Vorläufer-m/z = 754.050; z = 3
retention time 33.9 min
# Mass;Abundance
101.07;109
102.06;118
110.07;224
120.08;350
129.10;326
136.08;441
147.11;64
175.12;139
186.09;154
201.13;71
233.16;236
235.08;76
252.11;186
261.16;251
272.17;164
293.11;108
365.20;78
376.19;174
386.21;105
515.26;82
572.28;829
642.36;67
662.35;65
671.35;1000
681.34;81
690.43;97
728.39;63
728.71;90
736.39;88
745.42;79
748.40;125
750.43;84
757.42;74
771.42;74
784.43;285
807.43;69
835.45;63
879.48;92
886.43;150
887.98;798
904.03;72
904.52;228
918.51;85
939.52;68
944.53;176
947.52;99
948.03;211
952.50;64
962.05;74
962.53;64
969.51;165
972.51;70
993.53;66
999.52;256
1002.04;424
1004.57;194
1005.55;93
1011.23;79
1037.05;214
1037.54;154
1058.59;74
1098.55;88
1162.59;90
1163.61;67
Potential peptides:
1. LFVGPQEDIYEGQIVGENPR, 0.99
PTMs: none
Organism: Akkermansia muciniphila
Measured neutral mass: 2259.128 Da
Residues the ladder does not order: L1-F2, V3-Q6, E7-D8, G12-Q13
Identified fragments:
| m/z | ion |
|---|---|
| 101.07 | imm(Q) |
| 102.06 | imm(E) |
| 120.08 | imm(F) |
| 136.08 | imm(Y) |
| 175.12 | y1 |
| 186.09 | internal GQ |
| 233.16 | a2 |
| 261.16 | b2 |
| 272.17 | y2 |
| 293.11 | internal YE |
| 386.21 | y3 |
| 515.26 | y4 |
| 572.28 | y5 |
| 642.36 | b6 |
| 671.35 | y6 |
| 784.43 | y7 |
| 886.43 | b8 |
| 969.51 | y9 |
| 999.52 | b9 |
| 1098.55 | y10 |
| 1162.59 | b10 |

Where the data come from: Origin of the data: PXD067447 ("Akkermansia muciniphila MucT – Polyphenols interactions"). The sample was taken from Akkermansia muciniphila ATCC BAA-835. Experimental condition: strain: MucT (ATCC BAA-835); material: cells; medium: basal medium; treatment: vehicle control; time: 12 h. For digestion, trypsin was used. Spectra were recorded on Orbitrap Exploris 480 using HCD fragmentation.